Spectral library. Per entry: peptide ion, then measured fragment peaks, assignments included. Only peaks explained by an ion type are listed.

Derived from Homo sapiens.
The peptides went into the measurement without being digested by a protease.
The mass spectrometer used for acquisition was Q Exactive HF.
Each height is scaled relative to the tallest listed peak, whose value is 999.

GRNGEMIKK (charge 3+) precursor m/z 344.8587
<peaks>
mz 74.061 abund 110 = y1²⁺
mz 84.045 abund 189 = immonium E-H2O
mz 84.082 abund 446 = immonium K-NH3
mz 86.097 abund 358 = immonium L/I
mz 102.056 abund 204 = immonium E
mz 104.054 abund 412 = immonium M
mz 129.103 abund 999 = y1-H2O
mz 130.087 abund 94 = y1-NH3
mz 147.113 abund 279 = y1
mz 257.622 abund 113 = b5²⁺
mz 258.182 abund 83 = y2-NH3
mz 260.171 abund 158 = y4²⁺
mz 275.208 abund 356 = y2
mz 315.687 abund 189 = y5-H2O²⁺
mz 328.174 abund 132 = b3
mz 338.856 abund 211 = parent-H2O³⁺
mz 357.201 abund 94 = a4
mz 385.196 abund 486 = b4
mz 388.291 abund 402 = y3
mz 486.244 abund 182 = a5
mz 514.238 abund 889 = b5
mz 519.334 abund 547 = y4
mz 645.280 abund 189 = b6
</peaks>
Conf.: 99%

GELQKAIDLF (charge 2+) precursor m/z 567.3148
<peaks>
mz 84.045 abund 90 = immonium E-H2O
mz 84.082 abund 121 = immonium K-NH3
mz 86.097 abund 999 = immonium L/I
mz 101.072 abund 56 = immonium Q
mz 120.081 abund 994 = immonium F
mz 159.077 abund 132 = a2
mz 166.087 abund 663 = y1
mz 187.072 abund 205 = b2
mz 201.124 abund 330 = int(ID-CO)
mz 229.119 abund 211 = int(ID)
mz 242.151 abund 132 = int(LQ)
mz 243.134 abund 55 = int(EL)
mz 279.171 abund 116 = y2
mz 300.156 abund 110 = b3
mz 342.203 abund 62 = int(IDL)
mz 428.250 abund 56 = int(KAID)
mz 556.309 abund 86 = b5
mz 627.346 abund 127 = b6
mz 706.415 abund 106 = y6
mz 740.433 abund 158 = b7
mz 837.452 abund 57 = b8-H2O
mz 838.437 abund 54 = b8-NH3
mz 855.458 abund 706 = b8
mz 968.544 abund 75 = b9
</peaks>
Conf.: 99%

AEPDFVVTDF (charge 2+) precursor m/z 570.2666
<peaks>
mz 84.045 abund 82 = immonium E-H2O
mz 102.056 abund 124 = immonium E
mz 120.081 abund 824 = immonium F
mz 166.087 abund 999 = y1
mz 173.093 abund 421 = a2
mz 201.088 abund 336 = b2
mz 263.103 abund 157 = y2-H2O
mz 281.114 abund 947 = y2
mz 298.141 abund 183 = b3
mz 316.151 abund 164 = int(VTD)
mz 360.156 abund 834 = int(PDF)
mz 364.152 abund 56 = y3-H2O
mz 382.162 abund 303 = y3
mz 459.225 abund 859 = int(PDFV)
mz 463.220 abund 84 = y4-H2O
mz 481.232 abund 120 = y4
mz 558.294 abund 338 = int(PDFVV)
mz 560.233 abund 173 = b5
mz 631.310 abund 81 = a6
mz 659.300 abund 415 = b6
mz 758.372 abund 67 = b7
</peaks>
Conf.: 99%

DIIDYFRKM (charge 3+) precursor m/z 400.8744
<peaks>
mz 86.097 abund 559 = immonium L/I
mz 104.054 abund 36 = immonium M
mz 120.081 abund 127 = immonium F
mz 136.076 abund 110 = immonium Y
mz 150.059 abund 19 = y1
mz 201.124 abund 969 = a2
mz 229.119 abund 164 = b2
mz 432.274 abund 18 = int(FRK)
mz 434.256 abund 37 = y3
mz 581.325 abund 209 = y4
mz 595.338 abund 39 = int(YFRK)
mz 744.388 abund 812 = y5
mz 842.393 abund 17 = y6-NH3
mz 859.415 abund 999 = y6
mz 954.490 abund 48 = y7-H2O
mz 972.499 abund 455 = y7
</peaks>
Conf.: 99%

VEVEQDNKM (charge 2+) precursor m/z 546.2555
<peaks>
mz 84.045 abund 126 = immonium E-H2O
mz 84.082 abund 357 = immonium K-NH3
mz 101.072 abund 68 = immonium Q
mz 102.056 abund 135 = immonium E
mz 104.053 abund 54 = immonium M
mz 150.059 abund 66 = y1
mz 201.124 abund 901 = a2
mz 229.119 abund 999 = b2
mz 328.188 abund 55 = b3
mz 392.196 abund 109 = y3
mz 617.272 abund 56 = y5-H2O
mz 618.256 abund 89 = y5-NH3
mz 635.283 abund 156 = y5
mz 747.302 abund 60 = y6-NH3
mz 764.327 abund 300 = y6
mz 846.368 abund 84 = y7-NH3
mz 863.394 abund 762 = y7
mz 992.442 abund 72 = y8
</peaks>
Conf.: 99%

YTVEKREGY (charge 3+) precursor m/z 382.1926
<peaks>
mz 84.045 abund 26 = immonium E-H2O
mz 84.082 abund 34 = immonium K-NH3
mz 136.076 abund 929 = immonium Y
mz 173.129 abund 266 = int(TV-CO)
mz 182.082 abund 49 = y1
mz 183.114 abund 20 = int(TV-H2O)
mz 201.124 abund 105 = int(TV)
mz 229.119 abund 23 = int(VE)
mz 237.124 abund 97 = a2
mz 239.103 abund 23 = y2
mz 265.119 abund 29 = b2
mz 326.676 abund 34 = y5²⁺
mz 524.248 abund 33 = y4
mz 652.342 abund 175 = y5
mz 763.376 abund 33 = y6-H2O
mz 781.387 abund 707 = y6
mz 880.455 abund 496 = y7
mz 963.493 abund 69 = b8
mz 981.502 abund 999 = y8
</peaks>
Conf.: 99%